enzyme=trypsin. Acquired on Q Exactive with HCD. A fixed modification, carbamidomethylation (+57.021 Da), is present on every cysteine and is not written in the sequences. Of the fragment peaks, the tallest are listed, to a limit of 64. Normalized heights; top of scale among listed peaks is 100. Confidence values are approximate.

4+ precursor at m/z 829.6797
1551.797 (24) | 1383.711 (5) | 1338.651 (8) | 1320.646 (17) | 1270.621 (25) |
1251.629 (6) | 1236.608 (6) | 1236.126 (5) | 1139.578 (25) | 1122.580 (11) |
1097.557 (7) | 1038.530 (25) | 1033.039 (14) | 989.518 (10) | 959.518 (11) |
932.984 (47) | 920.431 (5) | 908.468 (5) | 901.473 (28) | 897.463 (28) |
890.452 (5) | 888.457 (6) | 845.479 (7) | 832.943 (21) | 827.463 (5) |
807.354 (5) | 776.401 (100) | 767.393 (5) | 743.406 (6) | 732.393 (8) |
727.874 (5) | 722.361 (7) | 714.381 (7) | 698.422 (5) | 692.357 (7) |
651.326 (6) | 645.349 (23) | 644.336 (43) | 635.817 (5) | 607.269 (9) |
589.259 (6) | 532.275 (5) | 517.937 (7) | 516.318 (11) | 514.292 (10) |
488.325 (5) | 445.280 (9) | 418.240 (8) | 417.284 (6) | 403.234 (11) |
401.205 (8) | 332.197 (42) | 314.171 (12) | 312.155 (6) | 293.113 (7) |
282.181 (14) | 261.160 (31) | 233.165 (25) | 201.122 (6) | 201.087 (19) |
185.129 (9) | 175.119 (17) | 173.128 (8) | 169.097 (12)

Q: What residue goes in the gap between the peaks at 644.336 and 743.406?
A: Gap of 99.070 observed, consistent with residue mass 99.068 for valine (V).

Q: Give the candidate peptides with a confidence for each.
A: LFALAESLGGYESLAELPAIMTHASVPEKDR
Confidence: 0.99

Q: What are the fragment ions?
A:
  169.10 internal PA
  173.13 internal SL-28
  175.12 y1
  185.13 internal AL
  201.09 internal AE
  201.12 internal SL
  233.17 a2
  261.16 b2
  282.18 internal LPA
  293.11 internal YE
  314.17 internal LAE
  332.20 b3
  401.21 internal LAES
  403.23 internal FALA
  417.28 a4
  418.24 y3
  445.28 b4
  488.33 a5
  516.32 b5
  517.94 y14(3+)
  635.82 y11(2+)
  644.34 y5
  651.33 internal PAIMTH
  692.36 y12(2+)
  714.38 b7-18
  727.87 y13(2+)
  732.39 b7
  743.41 y6
  767.39 y14-18(2+)
  776.40 y14(2+)
  827.46 b8-18
  832.94 y15(2+)
  845.48 b8
  888.46 y16-18(2+)
  897.46 y16(2+)
  901.47 y8
  932.98 y17(2+)
  959.52 b10
  989.52 y18(2+)
  1033.04 y19(2+)
  1038.53 y9
  1097.56 y20(2+)
  1122.58 b11
  1139.58 y10
  1236.13 y23(2+)
  1251.63 b12
  1270.62 y11
  1320.65 b13-18
  1338.65 b13
  1383.71 y12
  1551.80 y14